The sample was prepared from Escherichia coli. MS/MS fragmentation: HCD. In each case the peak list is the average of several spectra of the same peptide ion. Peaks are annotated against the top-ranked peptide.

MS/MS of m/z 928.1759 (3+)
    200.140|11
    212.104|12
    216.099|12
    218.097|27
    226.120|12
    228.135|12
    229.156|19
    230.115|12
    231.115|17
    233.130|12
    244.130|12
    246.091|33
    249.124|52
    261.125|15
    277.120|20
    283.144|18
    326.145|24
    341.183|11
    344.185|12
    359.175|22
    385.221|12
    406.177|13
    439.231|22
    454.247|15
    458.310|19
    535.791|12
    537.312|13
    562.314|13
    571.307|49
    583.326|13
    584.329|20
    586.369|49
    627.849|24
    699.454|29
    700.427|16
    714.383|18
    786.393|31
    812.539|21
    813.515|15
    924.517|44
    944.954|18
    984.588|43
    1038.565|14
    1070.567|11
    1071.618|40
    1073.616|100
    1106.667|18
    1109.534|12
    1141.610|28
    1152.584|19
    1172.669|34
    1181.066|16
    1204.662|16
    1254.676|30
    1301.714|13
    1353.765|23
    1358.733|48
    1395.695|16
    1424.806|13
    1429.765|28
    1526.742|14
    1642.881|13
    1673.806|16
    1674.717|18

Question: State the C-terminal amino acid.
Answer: Arginine, written R.

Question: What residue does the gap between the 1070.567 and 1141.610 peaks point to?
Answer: The gap is 71.043, which matches alanine (A), residue mass 71.037.

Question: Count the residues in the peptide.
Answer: 27 amino acid residues.

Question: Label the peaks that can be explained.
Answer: 228.14: internal-VAG, 458.31: y4, 535.79: b9(2+), 571.31: b10(2+), 586.37: y6, 627.85: b11(2+), 699.45: y7, 812.54: y8, 984.59: y10, 1070.57: b9, 1071.62: y11, 1141.61: b10, 1172.67: y12, 1301.71: y13, 1353.77: b12, 1358.73: y14, 1424.81: b13, 1429.77: y15

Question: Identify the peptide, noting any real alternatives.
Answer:
  MTEQRPLTIALVAGETSGDILGAGLIR (99%)

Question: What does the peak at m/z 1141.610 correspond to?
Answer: The peak at m/z 1141.610 is the ion b10, which here means the first 10 residues (MTEQRPLTIA), charge 1+.

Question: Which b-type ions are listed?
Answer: b9, b10, b11, b12 and b13.

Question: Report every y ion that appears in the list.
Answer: y4, y6, y7, y8, y10, y11, y12, y13, y14 and y15.